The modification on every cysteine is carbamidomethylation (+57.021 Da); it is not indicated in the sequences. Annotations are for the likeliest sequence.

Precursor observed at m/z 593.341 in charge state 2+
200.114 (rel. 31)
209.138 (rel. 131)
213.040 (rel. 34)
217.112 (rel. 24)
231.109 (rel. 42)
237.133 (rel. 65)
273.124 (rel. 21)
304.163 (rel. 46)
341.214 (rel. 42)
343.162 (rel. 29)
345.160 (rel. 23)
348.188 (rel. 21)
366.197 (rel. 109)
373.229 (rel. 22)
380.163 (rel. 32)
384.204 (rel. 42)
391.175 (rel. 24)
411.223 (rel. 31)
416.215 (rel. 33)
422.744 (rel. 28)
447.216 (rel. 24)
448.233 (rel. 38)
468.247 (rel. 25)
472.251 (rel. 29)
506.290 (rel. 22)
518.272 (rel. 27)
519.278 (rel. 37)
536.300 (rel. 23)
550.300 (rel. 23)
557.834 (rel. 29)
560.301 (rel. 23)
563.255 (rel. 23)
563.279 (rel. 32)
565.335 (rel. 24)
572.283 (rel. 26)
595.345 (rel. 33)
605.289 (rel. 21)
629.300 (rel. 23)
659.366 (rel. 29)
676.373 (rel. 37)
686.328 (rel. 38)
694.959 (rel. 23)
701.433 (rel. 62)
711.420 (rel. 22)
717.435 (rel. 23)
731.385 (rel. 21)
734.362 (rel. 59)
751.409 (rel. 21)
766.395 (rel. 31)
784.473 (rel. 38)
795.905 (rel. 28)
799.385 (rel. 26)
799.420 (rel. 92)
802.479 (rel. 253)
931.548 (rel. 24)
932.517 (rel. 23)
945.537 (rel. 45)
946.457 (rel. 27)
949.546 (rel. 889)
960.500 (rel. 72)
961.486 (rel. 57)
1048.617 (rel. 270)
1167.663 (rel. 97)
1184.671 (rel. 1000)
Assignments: 209.138: a2+, 237.133: b2+, 366.197: b3-H2O+, 384.204: b3+, 416.215: int. TSNL, 448.233: b8-NH3++, 506.290: b9++, 572.283: b5+, 686.328: b6+, 701.433: y6+, 784.473: y7-H2O+, 799.420: b7+, 802.479: y7+, 931.548: y8-H2O+, 932.517: y8-NH3+, 949.546: y8+, 1048.617: y9+
Possible identities: {"HVFTSNLLVR": "almost certain"}
Explained intensity: 47% | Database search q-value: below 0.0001 | From protein: Glycosyltransferase hfsG (hfsG, A0A0H3C998) | Taxon: Caulobacter vibrioides | Measured neutral mass: 1184.667 Da

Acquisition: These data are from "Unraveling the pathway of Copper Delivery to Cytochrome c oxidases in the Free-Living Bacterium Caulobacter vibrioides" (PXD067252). The biological source of the sample is Caulobacter vibrioides NA1000. Sample details: strain: NA1000; material: whole cells. Protease: trypsin. Run on timsTOF Pro.